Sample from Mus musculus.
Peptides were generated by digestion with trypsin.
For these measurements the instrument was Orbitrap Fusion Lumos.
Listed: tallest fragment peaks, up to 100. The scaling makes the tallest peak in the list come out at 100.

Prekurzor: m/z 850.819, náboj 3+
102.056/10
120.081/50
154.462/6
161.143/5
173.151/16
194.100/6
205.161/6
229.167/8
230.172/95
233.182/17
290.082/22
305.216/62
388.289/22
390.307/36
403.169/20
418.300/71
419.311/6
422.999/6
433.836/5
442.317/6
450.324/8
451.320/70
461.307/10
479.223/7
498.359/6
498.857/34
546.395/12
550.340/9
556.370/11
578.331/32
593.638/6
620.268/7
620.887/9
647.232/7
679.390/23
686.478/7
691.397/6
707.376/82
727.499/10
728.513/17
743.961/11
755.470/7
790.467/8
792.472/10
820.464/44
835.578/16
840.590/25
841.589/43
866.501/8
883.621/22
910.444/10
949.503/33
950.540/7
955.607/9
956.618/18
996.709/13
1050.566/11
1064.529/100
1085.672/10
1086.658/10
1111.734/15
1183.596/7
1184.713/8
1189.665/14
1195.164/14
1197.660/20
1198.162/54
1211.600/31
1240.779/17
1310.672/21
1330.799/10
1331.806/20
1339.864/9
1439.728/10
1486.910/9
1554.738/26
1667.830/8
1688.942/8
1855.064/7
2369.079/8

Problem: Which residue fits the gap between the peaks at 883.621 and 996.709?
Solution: gap=113.088; residue=leucine or isoleucine (L/I); residue mass=113.084

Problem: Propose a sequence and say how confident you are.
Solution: (+304.21)-LC(+57.02)ELEDFVEDLK(+304.21)K(+304.21)
Chance of being right: 99%

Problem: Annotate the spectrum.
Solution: 102.056 [Imm-E] | 120.081 [Imm-F] | 290.082 [internal-C(+57.02)E] | 305.216 [intact tag] | 390.307 [a1] | 403.169 [internal-C(+57.02)EL] | 418.300 [b1] | 442.317 [y2 2+] | 451.320 [y1] | 498.857 [y3 2+] | 546.395 [internal-LK(+304.21)] | 550.340 [a2] | 556.370 [y4 2+] | 578.331 [b2] | 620.887 [y5 2+] | 679.390 [a3] | 707.376 [b3] | 743.961 [y7 2+] | 790.467 [internal-EDLK(+304.21)] | 792.472 [y8-H2O 2+] | 820.464 [b4] | 883.621 [y2] | 949.503 [b5] | 996.709 [y3] | 1050.566 [b12 2+] | 1064.529 [b6] | 1111.734 [y4] | 1183.596 [a7] | 1211.600 [b7] | 1240.779 [y5] | 1310.672 [b8] | 1339.864 [y6] | 1439.728 [b9] | 1486.910 [y7] | 1554.738 [b10] | 1667.830 [b11]

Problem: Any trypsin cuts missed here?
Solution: 1, located after K12.

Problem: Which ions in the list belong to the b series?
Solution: b1, b2, b3, b4, b5, b6, b7, b8, b9, b10, b11 and b12.

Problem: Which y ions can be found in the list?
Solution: y1, y2, y3, y4, y5, y6 and y7.

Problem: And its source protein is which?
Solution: Sickle tail protein (Skt, A2AQ25), residues 725 to 737; number of other genes with the same peptide: 1.